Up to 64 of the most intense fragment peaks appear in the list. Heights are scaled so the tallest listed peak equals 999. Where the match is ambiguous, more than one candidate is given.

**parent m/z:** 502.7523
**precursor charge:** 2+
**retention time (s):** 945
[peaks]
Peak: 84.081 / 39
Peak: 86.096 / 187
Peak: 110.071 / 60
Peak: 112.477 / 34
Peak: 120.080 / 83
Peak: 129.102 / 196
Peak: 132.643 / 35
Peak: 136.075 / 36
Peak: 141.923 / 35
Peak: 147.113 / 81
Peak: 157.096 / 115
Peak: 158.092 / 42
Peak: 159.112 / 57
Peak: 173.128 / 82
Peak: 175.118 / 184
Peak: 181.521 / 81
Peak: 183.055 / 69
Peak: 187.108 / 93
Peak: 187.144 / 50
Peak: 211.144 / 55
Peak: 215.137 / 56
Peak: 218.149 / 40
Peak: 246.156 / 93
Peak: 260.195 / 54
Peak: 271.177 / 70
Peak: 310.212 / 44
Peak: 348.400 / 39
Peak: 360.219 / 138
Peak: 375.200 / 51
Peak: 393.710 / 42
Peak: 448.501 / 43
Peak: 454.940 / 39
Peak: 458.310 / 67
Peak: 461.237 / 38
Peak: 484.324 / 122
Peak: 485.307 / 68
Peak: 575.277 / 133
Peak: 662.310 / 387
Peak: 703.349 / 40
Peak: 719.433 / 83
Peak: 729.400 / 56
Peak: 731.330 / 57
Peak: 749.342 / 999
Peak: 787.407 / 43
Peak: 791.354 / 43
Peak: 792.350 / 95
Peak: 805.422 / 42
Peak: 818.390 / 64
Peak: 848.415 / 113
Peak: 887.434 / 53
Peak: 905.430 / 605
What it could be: {"VGVSSAEEAR": "99%"}
Calculated monoisotopic mass: 1003.4934 Da
Share of listed intensity explained: 59%
Cleavages seen: 8 of 9
Protein match: Uncharacterized protein (TGME49_243460, S8FA25)
Species: Toxoplasma gondii
Peak labels:
175.118,y1
246.156,y2
375.200,y3
575.277,y5
662.310,y6
749.342,y7
848.415,y8
905.430,y9
157.096,b2
158.092,y1-NH3
731.330,y7-H2O
887.434,y9-H2O
129.102,a2
159.112,int. VS-CO
187.108,int. VS

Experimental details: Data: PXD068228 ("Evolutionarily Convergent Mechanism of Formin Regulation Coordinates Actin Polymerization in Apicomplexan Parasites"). Sample source (organism): Toxoplasma gondii ME49. Sample conditions: strain: ME49; extract: in-gel tryptic digest. Proteolytic enzyme: trypsin. Acquisition was done on Orbitrap Eclipse.